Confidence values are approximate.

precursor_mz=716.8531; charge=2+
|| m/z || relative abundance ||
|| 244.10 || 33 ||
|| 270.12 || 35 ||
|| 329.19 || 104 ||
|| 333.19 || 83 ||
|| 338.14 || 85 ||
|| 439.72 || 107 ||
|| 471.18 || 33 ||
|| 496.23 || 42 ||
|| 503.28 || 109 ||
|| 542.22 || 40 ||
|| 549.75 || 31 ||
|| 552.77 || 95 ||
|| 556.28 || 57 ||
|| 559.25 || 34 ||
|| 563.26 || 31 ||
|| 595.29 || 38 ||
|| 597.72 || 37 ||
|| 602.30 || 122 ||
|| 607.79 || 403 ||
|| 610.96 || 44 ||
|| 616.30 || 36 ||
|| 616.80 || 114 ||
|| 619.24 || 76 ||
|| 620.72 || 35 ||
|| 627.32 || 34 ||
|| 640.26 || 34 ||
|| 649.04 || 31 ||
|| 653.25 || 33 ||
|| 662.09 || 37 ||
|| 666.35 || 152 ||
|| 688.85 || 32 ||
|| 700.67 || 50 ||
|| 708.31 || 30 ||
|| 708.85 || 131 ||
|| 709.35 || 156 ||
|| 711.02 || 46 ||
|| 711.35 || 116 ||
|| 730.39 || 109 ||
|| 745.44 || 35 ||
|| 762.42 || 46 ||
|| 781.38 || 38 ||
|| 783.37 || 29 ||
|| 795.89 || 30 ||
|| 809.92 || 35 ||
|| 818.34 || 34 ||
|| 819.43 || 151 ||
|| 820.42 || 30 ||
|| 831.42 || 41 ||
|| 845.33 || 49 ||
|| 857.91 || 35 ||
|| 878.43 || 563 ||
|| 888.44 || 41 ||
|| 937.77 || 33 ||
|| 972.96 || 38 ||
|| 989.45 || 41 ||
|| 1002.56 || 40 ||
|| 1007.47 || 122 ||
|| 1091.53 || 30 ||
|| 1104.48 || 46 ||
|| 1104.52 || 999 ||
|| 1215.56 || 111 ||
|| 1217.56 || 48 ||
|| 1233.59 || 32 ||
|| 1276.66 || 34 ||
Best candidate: TVQPEPDYDGALK
Est. probability: 99%
Alternatives: n/a
Formula: C63H97N15O23
Calculated mass: 1431.6882 Da
Matched intensity: 55%
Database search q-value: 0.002
Observed mass: 1431.692 Da
Fragment assignments: 244.10 -> int. DGA; 329.19 -> b3; 439.72 -> y8^2; 503.28 -> y5; 552.77 -> y10^2; 607.79 -> y11-18^2; 616.80 -> y11^2; 619.24 -> int. PDYDGA; 666.35 -> y6; 781.38 -> y7; 878.43 -> y8; 989.45 -> y9-18; 1007.47 -> y9; 1104.52 -> y10; 1215.56 -> y11-17

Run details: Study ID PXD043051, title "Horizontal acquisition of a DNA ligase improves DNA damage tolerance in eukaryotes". This one is from Adineta vaga. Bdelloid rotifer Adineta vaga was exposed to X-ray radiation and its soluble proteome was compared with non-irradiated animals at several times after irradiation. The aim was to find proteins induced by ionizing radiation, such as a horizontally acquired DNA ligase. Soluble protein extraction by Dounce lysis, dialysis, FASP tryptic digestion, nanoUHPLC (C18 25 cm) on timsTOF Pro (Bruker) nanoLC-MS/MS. The protease used was trypsin. Mass spectrometer: timsTOF Pro.